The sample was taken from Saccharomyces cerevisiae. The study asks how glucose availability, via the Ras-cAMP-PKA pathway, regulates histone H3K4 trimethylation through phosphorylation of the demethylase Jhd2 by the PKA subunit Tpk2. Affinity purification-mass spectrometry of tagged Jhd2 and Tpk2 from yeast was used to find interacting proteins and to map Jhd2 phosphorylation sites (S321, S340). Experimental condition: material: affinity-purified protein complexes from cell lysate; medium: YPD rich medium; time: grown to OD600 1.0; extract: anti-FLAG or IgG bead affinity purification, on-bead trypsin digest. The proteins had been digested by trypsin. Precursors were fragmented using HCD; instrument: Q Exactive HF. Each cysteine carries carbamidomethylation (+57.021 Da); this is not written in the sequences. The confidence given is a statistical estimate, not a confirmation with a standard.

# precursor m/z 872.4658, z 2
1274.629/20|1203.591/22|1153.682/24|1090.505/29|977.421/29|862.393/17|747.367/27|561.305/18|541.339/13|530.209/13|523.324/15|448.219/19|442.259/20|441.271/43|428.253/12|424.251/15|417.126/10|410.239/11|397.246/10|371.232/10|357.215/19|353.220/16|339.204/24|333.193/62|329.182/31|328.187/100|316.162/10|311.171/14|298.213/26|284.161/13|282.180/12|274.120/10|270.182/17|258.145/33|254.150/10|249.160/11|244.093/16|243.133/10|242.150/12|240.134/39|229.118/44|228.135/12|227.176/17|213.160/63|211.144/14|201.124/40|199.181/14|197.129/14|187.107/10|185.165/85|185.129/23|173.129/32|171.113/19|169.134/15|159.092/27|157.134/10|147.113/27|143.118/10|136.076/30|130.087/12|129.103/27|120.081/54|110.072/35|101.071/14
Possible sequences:
1) VLGSLALIDDGELDWK (near certain)
Modifications: none; Theoretical neutral mass: 1742.9091 Da; Mass error: +4.6 ppm; Share of listed intensity explained: 48%; Bond coverage: 13 of 15; Protein match: Inorganic pyrophosphatase, mitochondrial (PPA2, P28239)
Assigned peaks: y1-H2O = 129.103 | y1-NH3 = 130.087 | y1 = 147.113 | immonium W = 159.092 | a2 = 185.165 | b2 = 213.160 | int. LGS-H2O = 240.134 | int. LGS = 258.145 | b3 = 270.182 | int. LAL = 298.213 | y2-NH3 = 316.162 | int. GSLA = 329.182 | y2 = 333.193 | b4-H2O = 339.204 | b4 = 357.215 | int. LGSL = 371.232 | int. DDGE = 417.126 | y3 = 448.219 | b6-H2O = 523.324 | b6 = 541.339 | y4 = 561.305 | y6 = 747.367 | y7 = 862.393 | y8 = 977.421 | y9 = 1090.505 | y10 = 1203.591 | y11 = 1274.629